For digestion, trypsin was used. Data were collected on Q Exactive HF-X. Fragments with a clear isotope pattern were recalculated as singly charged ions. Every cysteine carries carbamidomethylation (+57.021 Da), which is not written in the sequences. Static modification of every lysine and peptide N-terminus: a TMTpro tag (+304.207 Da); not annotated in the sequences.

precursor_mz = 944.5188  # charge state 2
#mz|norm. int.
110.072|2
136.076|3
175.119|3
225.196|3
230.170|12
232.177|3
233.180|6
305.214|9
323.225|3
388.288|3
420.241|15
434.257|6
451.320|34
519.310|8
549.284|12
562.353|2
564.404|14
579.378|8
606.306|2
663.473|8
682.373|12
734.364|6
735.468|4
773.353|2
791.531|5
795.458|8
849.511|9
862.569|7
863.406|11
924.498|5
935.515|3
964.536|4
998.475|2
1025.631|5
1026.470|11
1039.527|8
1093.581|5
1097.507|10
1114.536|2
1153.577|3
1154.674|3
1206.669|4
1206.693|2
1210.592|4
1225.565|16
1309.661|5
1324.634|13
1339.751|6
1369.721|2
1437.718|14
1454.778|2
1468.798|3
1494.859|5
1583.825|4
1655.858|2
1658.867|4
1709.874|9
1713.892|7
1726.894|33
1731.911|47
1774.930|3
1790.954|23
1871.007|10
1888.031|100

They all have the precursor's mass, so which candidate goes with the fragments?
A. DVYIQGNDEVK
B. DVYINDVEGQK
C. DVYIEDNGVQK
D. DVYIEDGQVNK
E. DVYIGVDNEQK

DVYIEDNGVQK (C). Counting the matched b and y ions gives 10 for A, 12 for B, 19 for C, 14 for D and 12 for E.

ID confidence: almost certain
What each peak is: 136.076 -> immonium Y, 305.214 -> intact tag, 420.241 -> b1, 451.320 -> y1, 519.310 -> b2, 562.353 -> y2-NH3, 579.378 -> y2, 682.373 -> b3, 735.468 -> y4, 795.458 -> b4, 849.511 -> y5, 924.498 -> b5, 935.515 -> precursor-H2O^2, 964.536 -> y6, 1039.527 -> b6, 1093.581 -> y7, 1153.577 -> b7, 1206.669 -> y8, 1210.592 -> b8, 1309.661 -> b9, 1369.721 -> y9, 1437.718 -> b10, 1468.798 -> y10, 1888.031 -> precursor
Probably co-isolated: EDGQEYAQVIK (2+, m/z 944.52): 549.284 -> b2, 564.404 -> y2, 606.306 -> b3, 663.473 -> y3, 734.364 -> b4, 791.531 -> y4, 862.569 -> y5, 863.406 -> b5, 1025.631 -> y6, 1026.470 -> b6, 1097.507 -> b7, 1154.674 -> y7, 1225.565 -> b8, 1324.634 -> b9, 1339.751 -> y9, 1454.778 -> y10